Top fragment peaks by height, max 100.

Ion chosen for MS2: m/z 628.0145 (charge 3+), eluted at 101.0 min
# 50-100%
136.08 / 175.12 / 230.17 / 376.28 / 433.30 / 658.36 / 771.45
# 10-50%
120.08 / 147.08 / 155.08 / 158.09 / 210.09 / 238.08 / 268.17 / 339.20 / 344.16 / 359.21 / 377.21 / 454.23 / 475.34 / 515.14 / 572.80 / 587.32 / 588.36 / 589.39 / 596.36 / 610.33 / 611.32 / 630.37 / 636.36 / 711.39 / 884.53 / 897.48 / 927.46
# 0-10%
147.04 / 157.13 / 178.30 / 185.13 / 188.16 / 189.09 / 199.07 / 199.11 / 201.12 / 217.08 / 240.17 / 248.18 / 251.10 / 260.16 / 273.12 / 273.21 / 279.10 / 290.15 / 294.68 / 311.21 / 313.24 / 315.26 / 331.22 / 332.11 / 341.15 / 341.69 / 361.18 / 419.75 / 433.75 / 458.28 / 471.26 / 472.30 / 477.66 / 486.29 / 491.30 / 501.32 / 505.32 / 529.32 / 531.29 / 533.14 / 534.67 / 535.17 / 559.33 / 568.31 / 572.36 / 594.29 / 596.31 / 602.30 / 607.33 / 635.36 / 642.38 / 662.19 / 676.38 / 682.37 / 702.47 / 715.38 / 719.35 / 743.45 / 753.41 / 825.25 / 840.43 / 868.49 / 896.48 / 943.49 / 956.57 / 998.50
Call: (tmt)-EVEALLASEDYGK(tmt) (confidence 0.99)
Calculated monoisotopic mass: 1881.0137 Da
Mass error: +4.2 ppm
Matched intensity: 50%
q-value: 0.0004
Measured neutral mass: 1881.022 Da
Fragment assignments:
- 136.08: immonium Y
- 157.13: internal-AL-28
- 185.13: internal-AL
- 189.09: internal-SE-28
- 199.07: internal-SE-18
- 217.08: internal-SE
- 230.17: cleaved tag
- 251.10: internal-DY-28
- 279.10: internal-DY
- 331.22: a1
- 332.11: internal-SED
- 359.21: b1
- 376.28: y1
- 433.30: y2
- 458.28: b2
- 559.33: a3
- 587.32: b3
- 596.36: y3
- 630.37: a4
- 658.36: b4
- 711.39: y4
- 743.45: a5
- 753.41: y12-18^2
- 771.45: b5
- 840.43: y5
- 884.53: b6
- 927.46: y6
- 998.50: y7

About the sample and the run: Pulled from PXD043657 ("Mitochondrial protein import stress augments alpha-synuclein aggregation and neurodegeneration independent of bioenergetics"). The material is from Mus musculus. Experimental condition: material: spinal cord, Triton X-100 insoluble fraction; extract: 0.5% Triton X-100 insoluble fraction. Proteins were digested with trypsin. Instrument for these spectra: Orbitrap Fusion Lumos.